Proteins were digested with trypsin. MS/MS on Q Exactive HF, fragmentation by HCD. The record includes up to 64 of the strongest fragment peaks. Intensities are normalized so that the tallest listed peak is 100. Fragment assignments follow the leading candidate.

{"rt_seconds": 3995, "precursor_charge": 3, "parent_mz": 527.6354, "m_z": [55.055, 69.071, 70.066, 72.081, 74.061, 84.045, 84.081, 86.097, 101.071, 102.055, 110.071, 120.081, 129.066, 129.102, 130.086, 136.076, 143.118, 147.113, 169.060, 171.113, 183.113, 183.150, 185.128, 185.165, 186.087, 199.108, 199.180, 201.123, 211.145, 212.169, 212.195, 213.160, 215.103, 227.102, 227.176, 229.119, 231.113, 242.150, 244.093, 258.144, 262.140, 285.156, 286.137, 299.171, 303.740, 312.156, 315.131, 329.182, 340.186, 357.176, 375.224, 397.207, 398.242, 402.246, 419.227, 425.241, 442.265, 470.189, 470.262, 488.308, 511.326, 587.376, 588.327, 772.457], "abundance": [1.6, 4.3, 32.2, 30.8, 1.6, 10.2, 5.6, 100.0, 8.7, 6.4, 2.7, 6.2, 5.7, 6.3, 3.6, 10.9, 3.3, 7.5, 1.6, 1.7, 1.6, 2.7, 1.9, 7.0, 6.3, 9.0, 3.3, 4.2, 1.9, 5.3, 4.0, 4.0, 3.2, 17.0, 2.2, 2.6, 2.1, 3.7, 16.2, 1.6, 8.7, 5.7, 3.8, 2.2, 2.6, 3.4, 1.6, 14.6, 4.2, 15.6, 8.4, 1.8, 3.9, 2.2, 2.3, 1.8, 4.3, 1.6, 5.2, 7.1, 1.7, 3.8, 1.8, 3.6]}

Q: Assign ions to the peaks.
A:
* 70.066 = P immonium
* 72.081 = V immonium
* 74.061 = y1++
* 84.045 = E-H2O immonium
* 84.081 = K-NH3 immonium
* 86.097 = L/I immonium
* 101.071 = a2
* 102.055 = E immonium
* 129.066 = b2
* 129.102 = y1-H2O
* 130.086 = y1-NH3
* 143.118 = internal-IG-CO
* 147.113 = y1
* 171.113 = internal-IG
* 183.150 = internal-IP-CO
* 185.165 = internal-VI-CO
* 186.087 = internal-GQ
* 199.108 = internal-PE-CO
* 199.180 = internal-II-CO
* 201.123 = internal-DI-CO
* 211.145 = internal-IP
* 213.160 = internal-VI
* 227.102 = internal-PE
* 227.176 = internal-II
* 229.119 = internal-DI
* 244.093 = b3
* 262.140 = y2
* 285.156 = internal-GQV
* 286.137 = internal-GDI
* 299.171 = internal-IGQ
* 329.182 = a4
* 340.186 = internal-IPE
* 357.176 = b4
* 375.224 = y3
* 397.207 = internal-PEIG
* 398.242 = internal-IGQV
* 442.265 = a5
* 470.262 = b5
* 488.308 = y4
* 587.376 = y5
* 772.457 = y7

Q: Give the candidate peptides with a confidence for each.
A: AGDIIPEIGQVILDK (confidence 0.99)